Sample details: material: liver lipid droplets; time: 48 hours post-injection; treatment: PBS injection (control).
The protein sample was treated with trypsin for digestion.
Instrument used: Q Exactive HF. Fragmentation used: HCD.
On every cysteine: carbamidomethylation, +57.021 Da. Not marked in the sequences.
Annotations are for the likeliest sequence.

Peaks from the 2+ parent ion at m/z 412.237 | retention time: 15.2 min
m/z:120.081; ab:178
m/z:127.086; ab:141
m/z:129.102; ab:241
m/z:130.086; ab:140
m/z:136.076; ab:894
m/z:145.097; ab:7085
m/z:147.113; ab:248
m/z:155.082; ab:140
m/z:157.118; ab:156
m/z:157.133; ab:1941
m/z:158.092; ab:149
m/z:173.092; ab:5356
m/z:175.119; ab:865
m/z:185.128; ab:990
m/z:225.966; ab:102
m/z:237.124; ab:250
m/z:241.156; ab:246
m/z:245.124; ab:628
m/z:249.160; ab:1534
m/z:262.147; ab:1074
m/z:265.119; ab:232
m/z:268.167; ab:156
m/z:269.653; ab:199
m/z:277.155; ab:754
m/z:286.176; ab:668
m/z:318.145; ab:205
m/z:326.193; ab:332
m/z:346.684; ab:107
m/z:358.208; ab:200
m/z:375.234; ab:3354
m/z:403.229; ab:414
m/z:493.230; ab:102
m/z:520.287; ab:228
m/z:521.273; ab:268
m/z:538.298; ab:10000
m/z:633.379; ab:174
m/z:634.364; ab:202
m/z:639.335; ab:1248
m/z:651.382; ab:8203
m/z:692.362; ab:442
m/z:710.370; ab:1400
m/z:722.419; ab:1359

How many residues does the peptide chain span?
Residue count: 7.

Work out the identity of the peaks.
| m/z | ion |
|---|---|
| 175.119 | y1 +R |
| 375.234 | y3 +IS |
| 538.298 | y4 +Y |
| 269.653 | y4++ |
| 651.382 | y5 +I |
| 326.193 | y5++ |
| 722.419 | y6 +A |
| 173.092 | b2 +TA |
| 286.176 | b3 +I |
| 158.092 | y1-NH3 |
| 245.124 | y2-NH3 |
| 358.208 | y3-NH3 |
| 520.287 | y4-H2O |
| 521.273 | y4-NH3 |
| 155.082 | b2-H2O |
| 268.167 | b3-H2O |
| 145.097 | a2 |
| 403.229 | parent-H2O++ |
| 157.133 | internal-AI-CO |
| 185.128 | internal-AI |
| 249.160 | internal-IY-CO |
| 277.155 | internal-IY |
| 136.076 | imm(Y) |

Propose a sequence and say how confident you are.
TAIYISR
Match confidence: 0.99